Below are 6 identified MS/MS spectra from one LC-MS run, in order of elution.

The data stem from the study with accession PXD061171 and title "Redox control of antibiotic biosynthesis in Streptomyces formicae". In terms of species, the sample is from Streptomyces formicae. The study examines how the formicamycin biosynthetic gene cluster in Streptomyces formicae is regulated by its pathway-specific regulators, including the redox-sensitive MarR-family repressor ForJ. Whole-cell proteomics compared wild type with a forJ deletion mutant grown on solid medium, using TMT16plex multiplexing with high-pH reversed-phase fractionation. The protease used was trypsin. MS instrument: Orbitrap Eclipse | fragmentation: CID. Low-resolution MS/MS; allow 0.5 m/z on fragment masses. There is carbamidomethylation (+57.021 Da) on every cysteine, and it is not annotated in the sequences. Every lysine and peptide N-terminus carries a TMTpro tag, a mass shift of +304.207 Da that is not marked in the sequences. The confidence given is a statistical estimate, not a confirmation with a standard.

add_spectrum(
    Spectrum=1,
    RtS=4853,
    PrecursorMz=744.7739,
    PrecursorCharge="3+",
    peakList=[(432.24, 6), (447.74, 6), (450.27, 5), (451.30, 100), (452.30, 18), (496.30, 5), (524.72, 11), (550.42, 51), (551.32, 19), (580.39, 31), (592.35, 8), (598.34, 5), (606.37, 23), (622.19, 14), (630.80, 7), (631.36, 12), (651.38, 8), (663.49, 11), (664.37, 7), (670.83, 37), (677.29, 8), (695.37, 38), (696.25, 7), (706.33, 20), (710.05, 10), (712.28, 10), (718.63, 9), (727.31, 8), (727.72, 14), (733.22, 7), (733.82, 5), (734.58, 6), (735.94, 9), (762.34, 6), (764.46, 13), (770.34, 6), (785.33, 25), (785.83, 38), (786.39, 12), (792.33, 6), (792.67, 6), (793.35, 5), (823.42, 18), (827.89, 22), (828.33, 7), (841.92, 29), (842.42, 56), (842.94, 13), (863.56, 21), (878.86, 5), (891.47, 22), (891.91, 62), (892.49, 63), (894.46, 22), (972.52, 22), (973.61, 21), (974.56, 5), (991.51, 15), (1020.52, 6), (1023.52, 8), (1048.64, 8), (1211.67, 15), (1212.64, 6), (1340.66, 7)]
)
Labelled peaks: 451.30 (y1), 452.30 (y1 iso1), 550.42 (y2), 551.32 (y2 iso1), 606.37 (b10^2), 631.36 (y9^2), 663.49 (y3), 664.37 (y3 iso1), 735.94 (y11^2), 762.34 (b5), 785.83 (b13^2), 792.33 (y4), 842.42 (b14^2), 863.56 (y14-18^2), 891.91 (b15^2), 972.52 (b7), 1211.67 (b10), 1212.64 (b10 iso1)
Possible identities:
1) AIGESPLPAATQELVK: 0.90
Modifications: only the fixed ones | Monoisotopic mass: 2231.3022 Da | Observed mass: 2231.300 Da | Order not fixed by the main ion series: A1-S5, P6-L7, P8-A10, T11-Q12

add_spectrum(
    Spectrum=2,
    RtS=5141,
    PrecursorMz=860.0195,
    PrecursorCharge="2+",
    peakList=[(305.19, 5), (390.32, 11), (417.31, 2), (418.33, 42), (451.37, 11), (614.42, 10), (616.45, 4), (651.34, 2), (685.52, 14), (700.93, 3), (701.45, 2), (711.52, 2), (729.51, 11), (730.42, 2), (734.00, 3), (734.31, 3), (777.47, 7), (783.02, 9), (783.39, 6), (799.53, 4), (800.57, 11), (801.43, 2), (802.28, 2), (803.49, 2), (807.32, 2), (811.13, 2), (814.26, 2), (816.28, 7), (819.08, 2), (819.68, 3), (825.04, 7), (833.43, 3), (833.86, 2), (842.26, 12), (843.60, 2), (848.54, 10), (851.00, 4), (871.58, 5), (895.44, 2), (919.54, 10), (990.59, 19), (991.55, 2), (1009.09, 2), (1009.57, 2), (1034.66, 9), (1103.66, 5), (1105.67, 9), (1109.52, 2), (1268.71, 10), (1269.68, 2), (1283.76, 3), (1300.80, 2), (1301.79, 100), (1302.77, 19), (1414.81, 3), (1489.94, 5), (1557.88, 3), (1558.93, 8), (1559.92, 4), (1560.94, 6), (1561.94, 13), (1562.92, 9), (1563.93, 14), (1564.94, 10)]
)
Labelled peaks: 390.32 (a1), 418.33 (b1), 451.37 (y1), 614.42 (y2), 616.45 (b3), 685.52 (y3), 711.52 (b4-18), 729.51 (b4), 730.42 (b4 iso1), 800.57 (b5), 801.43 (b5 iso1), 848.54 (y4), 851.00 (prec-18^2), 871.58 (b6), 919.54 (y5), 990.59 (y6), 991.55 (y6 iso1), 1034.66 (b7), 1103.66 (y7), 1105.67 (b8), 1268.71 (b9), 1269.68 (b9 iso1), 1283.76 (y9-18), 1301.79 (y9), 1302.77 (y9 iso1)
Possible identities:
1) LPTIAAYAYK: 0.99
Modifications: only the fixed ones | Monoisotopic mass: 1718.0264 Da | Observed mass: 1718.024 Da | Order not fixed by the main ion series: P2-T3

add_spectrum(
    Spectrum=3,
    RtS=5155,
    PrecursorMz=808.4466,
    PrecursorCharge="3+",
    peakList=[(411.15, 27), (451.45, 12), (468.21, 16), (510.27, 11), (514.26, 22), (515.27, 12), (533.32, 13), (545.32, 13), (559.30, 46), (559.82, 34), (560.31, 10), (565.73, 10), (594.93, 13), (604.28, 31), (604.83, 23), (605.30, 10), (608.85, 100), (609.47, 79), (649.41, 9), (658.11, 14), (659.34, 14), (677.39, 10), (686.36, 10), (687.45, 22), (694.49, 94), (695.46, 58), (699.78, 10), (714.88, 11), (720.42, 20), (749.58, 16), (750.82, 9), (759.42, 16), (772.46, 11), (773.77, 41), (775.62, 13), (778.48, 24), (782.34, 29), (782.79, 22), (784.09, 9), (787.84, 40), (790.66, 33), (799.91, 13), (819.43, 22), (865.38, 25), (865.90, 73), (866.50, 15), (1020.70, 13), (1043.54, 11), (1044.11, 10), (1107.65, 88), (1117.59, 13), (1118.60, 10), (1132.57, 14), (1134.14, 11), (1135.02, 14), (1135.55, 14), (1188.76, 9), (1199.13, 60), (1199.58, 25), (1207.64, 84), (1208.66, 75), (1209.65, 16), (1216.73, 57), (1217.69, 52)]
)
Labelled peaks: 559.30 (b6^2), 604.28 (y11^2), 608.85 (b7^2), 686.36 (b3-17 or b9^2), 694.49 (y6), 865.90 (b12^2), 1117.59 (b6), 1118.60 (b6 iso1), 1207.64 (y11), 1208.66 (y11 iso1), 1216.73 (b7), 1217.69 (b7 iso1)
Possible identities:
1) RLEEVWVPGEDDPVILPR: 0.90
Modifications: only the fixed ones | Monoisotopic mass: 2422.3181 Da | Observed mass: 2422.318 Da | Order not fixed by the main ion series: R1-W6, P8-D12, P13-R18

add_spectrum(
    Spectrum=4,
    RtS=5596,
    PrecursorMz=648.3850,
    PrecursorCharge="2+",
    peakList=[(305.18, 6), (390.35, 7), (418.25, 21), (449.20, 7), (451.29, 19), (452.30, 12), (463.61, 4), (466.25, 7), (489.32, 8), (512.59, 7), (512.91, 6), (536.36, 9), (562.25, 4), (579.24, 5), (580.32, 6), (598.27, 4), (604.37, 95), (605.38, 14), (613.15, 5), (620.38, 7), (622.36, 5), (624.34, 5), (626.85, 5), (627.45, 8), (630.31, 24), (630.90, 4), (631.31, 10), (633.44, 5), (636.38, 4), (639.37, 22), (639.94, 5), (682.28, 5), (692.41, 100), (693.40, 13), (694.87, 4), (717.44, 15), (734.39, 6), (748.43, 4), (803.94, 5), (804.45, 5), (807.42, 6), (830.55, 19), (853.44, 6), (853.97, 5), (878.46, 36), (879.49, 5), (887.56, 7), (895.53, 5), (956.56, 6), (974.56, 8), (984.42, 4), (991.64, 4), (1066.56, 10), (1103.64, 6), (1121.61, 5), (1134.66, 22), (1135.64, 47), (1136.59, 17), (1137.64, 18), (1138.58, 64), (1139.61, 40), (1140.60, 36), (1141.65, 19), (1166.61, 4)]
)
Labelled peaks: 305.18 (y2-17), 390.35 (a1), 418.25 (b1), 449.20 (y4-17), 466.25 (y4), 489.32 (b2), 562.25 (y5-17), 579.24 (y5), 604.37 (b3), 605.38 (b3 iso1), 639.37 (prec-18^2), 692.41 (y6), 693.40 (y6 iso1), 717.44 (b4), 807.42 (y7), 830.55 (b5), 878.46 (y8), 879.49 (y8 iso1), 887.56 (b6), 956.56 (b7-18), 974.56 (b7), 1103.64 (b8-18), 1121.61 (b8)
Possible identities:
1) IADLIGSFR: 0.99
Modifications: only the fixed ones | Monoisotopic mass: 1294.7570 Da | Observed mass: 1294.755 Da | Order not fixed by the main ion series: none

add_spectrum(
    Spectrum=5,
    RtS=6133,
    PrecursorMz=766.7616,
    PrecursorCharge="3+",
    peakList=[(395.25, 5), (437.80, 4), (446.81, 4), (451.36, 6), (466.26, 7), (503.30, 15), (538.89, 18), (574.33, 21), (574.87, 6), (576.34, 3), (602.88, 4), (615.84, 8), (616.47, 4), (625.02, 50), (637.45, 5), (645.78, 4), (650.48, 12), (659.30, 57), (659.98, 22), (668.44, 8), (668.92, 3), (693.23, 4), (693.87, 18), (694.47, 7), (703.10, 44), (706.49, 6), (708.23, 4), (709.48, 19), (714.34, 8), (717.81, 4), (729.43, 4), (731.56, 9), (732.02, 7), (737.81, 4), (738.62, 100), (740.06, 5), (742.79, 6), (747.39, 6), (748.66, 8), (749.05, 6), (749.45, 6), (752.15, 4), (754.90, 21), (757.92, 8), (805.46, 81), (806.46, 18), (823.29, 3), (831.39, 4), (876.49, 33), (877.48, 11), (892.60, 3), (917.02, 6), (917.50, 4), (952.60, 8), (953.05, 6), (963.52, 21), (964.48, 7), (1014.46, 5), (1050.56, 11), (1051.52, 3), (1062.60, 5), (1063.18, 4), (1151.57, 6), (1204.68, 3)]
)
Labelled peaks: 395.25 (y3), 466.26 (y4), 503.30 (b6^2), 538.89 (b7^2), 576.34 (y11^2), 625.02 (b9^2), 650.48 (a3), 659.30 (b10-18^2), 668.44 (b10^2), 703.10 (b11-18^2), 738.62 (b12-18^2), 805.46 (y7), 806.46 (y7 iso1), 876.49 (y8), 877.48 (y8 iso1), 892.60 (b5), 952.60 (b16^2), 963.52 (y9), 964.48 (y9 iso1), 1050.56 (y10), 1051.52 (y10 iso1), 1151.57 (y11)
Possible identities:
1) M(ox)LLTLLAATSSAPEIAGYR: 0.99
Modifications: oxidation on M1 | Monoisotopic mass: 2297.2626 Da | Observed mass: 2297.263 Da | Order not fixed by the main ion series: M1-L5, P13-I15, G17-R19

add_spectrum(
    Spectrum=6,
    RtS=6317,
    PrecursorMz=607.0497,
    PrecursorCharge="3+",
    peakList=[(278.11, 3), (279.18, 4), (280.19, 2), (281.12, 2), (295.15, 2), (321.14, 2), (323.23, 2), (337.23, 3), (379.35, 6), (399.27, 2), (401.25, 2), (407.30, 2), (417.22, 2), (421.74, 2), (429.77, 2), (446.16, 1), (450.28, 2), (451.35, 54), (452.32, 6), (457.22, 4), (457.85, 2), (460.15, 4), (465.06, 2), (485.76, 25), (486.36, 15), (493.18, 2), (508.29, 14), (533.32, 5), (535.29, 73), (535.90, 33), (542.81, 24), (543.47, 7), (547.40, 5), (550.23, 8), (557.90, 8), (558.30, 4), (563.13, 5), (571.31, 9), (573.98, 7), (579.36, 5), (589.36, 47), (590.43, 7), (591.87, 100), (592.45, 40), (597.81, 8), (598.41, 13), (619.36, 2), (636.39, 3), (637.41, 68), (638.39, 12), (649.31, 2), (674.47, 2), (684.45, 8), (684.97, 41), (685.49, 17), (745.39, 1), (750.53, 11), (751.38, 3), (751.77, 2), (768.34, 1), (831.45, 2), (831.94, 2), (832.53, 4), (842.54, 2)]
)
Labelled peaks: 451.35 (y1), 452.32 (y1 iso1), 485.76 (b7^2), 535.29 (b8^2), 591.87 (b9^2), 637.41 (y2), 638.39 (y2 iso1), 684.97 (b10^2), 750.53 (y3), 751.38 (y3 iso1), 842.54 (b5)
Possible identities:
1) DPLVLAGVLWK: 0.90
Modifications: only the fixed ones | Monoisotopic mass: 1818.1264 Da | Observed mass: 1818.127 Da | Order not fixed by the main ion series: D1-L5, A6-G7